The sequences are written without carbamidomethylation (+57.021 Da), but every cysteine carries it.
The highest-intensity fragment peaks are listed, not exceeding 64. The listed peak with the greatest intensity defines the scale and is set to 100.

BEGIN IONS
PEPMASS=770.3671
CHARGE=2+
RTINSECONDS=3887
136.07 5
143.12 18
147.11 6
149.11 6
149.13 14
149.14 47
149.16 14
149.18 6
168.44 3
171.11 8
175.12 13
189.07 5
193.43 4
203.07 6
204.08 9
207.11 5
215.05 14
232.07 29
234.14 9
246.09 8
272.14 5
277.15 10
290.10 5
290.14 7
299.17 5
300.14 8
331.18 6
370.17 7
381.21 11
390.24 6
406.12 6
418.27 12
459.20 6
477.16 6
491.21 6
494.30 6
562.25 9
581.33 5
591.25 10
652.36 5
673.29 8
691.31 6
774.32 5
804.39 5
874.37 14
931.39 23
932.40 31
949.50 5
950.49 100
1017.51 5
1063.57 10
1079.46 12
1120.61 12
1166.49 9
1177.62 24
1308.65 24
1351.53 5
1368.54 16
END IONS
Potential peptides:
- ACMGGLPSNAYSAIK [0.99]
Molecular formula: C65H106N18O21S2
Precursor error: -1.6 ppm
Backbone bonds with an ion: 10 of 14
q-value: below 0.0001
Source protein: Cathepsin F (CTSF, Q9UBX1)
Location: 332-346
Organism: Homo sapiens
Observed mass: 1538.720 Da
Residues whose order the peaks leave open: A1-C2, P7-S8, S12-I14
Ion assignments: 147.11 is y1, 418.27 is y4, 581.33 is y5, 652.36 is y6, 950.49 is y9, 1063.57 is y10, 1120.61 is y11, 1177.62 is y12, 1308.65 is y13, 232.07 is b2, 477.16 is b5, 774.32 is b8, 204.08 is a2, 246.09 is int MGG, 370.17 is int PSNA, 406.12 is int CMGG, 136.07 is imm. Y

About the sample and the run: Sample species: Homo sapiens. Experimental condition: material: retinal pigment epithelium, organelle-enriched fraction; clinical group: no AMD (Minnesota Grading System stage 1). The digesting enzyme was trypsin. The spectra were recorded on Orbitrap Fusion Lumos.